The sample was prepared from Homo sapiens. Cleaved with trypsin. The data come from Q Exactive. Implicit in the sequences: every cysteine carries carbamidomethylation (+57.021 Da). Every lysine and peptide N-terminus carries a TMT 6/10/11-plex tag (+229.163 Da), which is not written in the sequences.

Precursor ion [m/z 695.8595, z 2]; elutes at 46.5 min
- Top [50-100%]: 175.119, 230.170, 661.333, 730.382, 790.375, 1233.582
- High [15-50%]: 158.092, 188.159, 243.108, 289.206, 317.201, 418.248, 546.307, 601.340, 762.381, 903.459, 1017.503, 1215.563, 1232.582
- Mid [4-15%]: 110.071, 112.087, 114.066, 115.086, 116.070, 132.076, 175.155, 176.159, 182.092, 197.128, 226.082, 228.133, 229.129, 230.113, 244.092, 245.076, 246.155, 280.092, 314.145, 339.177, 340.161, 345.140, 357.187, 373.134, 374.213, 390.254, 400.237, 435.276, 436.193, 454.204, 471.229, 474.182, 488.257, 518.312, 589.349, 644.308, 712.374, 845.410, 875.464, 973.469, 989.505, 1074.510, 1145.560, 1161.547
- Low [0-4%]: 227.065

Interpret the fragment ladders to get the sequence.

Converting the precursor at m/z 695.8595 (2+) to neutral mass gives 1389.704 Da.

y series, C-terminal end first, starting from the mass of water plus a proton (19.018):
y1 175.119: +156.101 = R
y2 246.155: +71.036 = A
y3 374.213: +128.058 = Q
y4 488.257: +114.044 = N
y5 601.340: +113.083 = L/I
y6 730.382: +129.042 = E
y7 845.410: +115.028 = D
y8 973.469: +128.059 = Q
y9 1074.510: +101.041 = T
Between the last y ion and the whole peptide (MH+): 316.20 = S with the terminal +229.16

For the b series, read from the N-terminus and start from a proton (1.007):
b1 317.201: +316.194 = S with the terminal +229.16
b2 418.248: +101.047 = T
b3 546.307: +128.059 = Q
b4 661.333: +115.026 = D
b5 790.375: +129.042 = E
b6 903.459: +113.084 = L/I
b7 1017.503: +114.044 = N
b8 1145.560: +128.057 = Q
Remainder from the last b ion to MH+ minus water: 227.14 = a mass that would fit A + R, or L/I + N, or Q + V

The peptide in the match is STQDEINQAR, at 1389.705 Da by calculation. These steps cannot tell L from I.

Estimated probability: 99%
Ion assignments: 112.087 = imm(R-NH3) | 158.092 = y1-NH3 | 175.119 = y1 | 227.065 = internal DE-H2O | 228.133 = internal IN | 229.129 = y2-NH3 | 230.113 = internal TQ | 230.170 = cleaved tag | 243.108 = internal NQ | 244.092 = internal QD | 245.076 = internal DE | 246.155 = y2 | 289.206 = a1 | 314.145 = internal NQA | 317.201 = b1 | 345.140 = internal TQD | 357.187 = y3-NH3 | 373.134 = internal QDE | 374.213 = y3 | 390.254 = a2 | 400.237 = b2-H2O | 418.248 = b2 | 471.229 = y4-NH3 | 474.182 = internal TQDE | 488.257 = y4 | 518.312 = a3 | 546.307 = b3 | 601.340 = y5 | 644.308 = b4-NH3 | 661.333 = b4 | 712.374 = y6-H2O | 730.382 = y6 | 762.381 = a5 | 790.375 = b5 | 845.410 = y7 | 875.464 = a6 | 903.459 = b6 | 973.469 = y8 | 989.505 = a7 | 1017.503 = b7 | 1074.510 = y9 | 1145.560 = b8